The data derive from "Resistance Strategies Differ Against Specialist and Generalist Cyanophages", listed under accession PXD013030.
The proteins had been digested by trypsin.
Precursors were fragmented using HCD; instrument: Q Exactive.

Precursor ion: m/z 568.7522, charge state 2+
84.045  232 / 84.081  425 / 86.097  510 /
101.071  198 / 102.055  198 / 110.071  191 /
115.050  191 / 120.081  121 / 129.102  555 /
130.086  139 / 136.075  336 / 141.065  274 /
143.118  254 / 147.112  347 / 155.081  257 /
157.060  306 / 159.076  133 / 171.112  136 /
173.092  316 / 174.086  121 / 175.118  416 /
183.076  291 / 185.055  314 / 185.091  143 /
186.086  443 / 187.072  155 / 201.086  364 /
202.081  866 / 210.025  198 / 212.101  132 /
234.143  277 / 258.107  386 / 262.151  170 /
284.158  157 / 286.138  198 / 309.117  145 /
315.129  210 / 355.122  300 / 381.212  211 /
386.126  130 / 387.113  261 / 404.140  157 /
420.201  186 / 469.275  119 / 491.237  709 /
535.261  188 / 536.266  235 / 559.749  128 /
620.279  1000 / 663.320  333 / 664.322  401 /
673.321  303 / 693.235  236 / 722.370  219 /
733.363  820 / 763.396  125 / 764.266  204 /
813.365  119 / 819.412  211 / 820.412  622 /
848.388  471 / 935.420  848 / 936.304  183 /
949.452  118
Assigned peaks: 175.118 y1 +R, 420.201 y3 +NM, 491.237 y4 +A, 620.279 y5 +E, 733.363 y6 +L, 848.388 y7 +D, 935.420 y8 +S, 202.081 b2 +SN, 404.140 b4 +SD, 185.055 b2-NH3, 386.126 b4-H2O, 387.113 b4-NH3, 174.086 a2, 559.749 prec-H2O++, 315.129 internal EAN, 84.045 E-H2O immonium, 86.097 L/I immonium, 102.055 E immonium
ID: SNSDLEANMR (confidence 99%)
Molecular formula: C43H73N15O19S
Theoretical neutral mass: 1135.4928 Da
Mass error: -2.6 ppm
Intensity explained: 40%
Backbone bonds with an ion: 7 of 9
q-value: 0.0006
Measured neutral mass: 1135.490 Da
Stretches of unproven order: S1-N2, N8-M9